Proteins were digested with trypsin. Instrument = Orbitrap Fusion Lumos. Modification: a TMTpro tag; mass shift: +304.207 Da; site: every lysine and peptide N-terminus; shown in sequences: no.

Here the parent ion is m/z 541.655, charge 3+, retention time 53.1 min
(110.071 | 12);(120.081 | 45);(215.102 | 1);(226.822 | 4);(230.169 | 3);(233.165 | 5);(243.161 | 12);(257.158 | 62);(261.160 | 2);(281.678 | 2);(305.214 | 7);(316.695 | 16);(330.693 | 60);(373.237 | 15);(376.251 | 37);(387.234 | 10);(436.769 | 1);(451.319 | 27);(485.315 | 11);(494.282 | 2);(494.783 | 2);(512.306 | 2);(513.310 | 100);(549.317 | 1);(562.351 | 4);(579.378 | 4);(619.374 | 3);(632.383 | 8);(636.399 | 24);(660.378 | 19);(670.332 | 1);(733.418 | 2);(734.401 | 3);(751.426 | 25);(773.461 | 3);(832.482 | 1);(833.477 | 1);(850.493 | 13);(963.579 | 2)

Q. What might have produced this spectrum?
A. AHFIVDGQK
Confidence: near certain

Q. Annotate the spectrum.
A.
m/z 513.31: b2
m/z 257.16: b2^2
m/z 330.69: b3^2
m/z 120.08: imm. F
m/z 376.25: b1
m/z 451.32: y1
m/z 751.43: y4
m/z 636.40: y3
m/z 660.38: b3
m/z 850.49: y5
m/z 110.07: imm. H
m/z 485.32: a2
m/z 387.23: b4^2
m/z 632.38: a3
m/z 305.21: intact tag
m/z 233.17: int FI-28
m/z 579.38: y2
m/z 562.35: y2-17
m/z 773.46: b4
m/z 734.40: y4-17
m/z 619.37: y3-17
m/z 261.16: int FI
m/z 963.58: y6
m/z 494.78: b6^2 isotope
m/z 494.28: b6^2
m/z 733.42: y4-18
m/z 281.68: y2-17^2
m/z 832.48: y5-18
m/z 436.77: b5^2
m/z 215.10: int VD

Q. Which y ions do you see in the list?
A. y1, y2, y3, y4, y5 and y6.

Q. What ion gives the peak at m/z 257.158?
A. m/z 257.158 is assigned as b2^2, that is, the first 2 residues (AH), charge 2+.

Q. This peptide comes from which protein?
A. NAD kinase (nadK, Q6MII5), residues 252 to 260.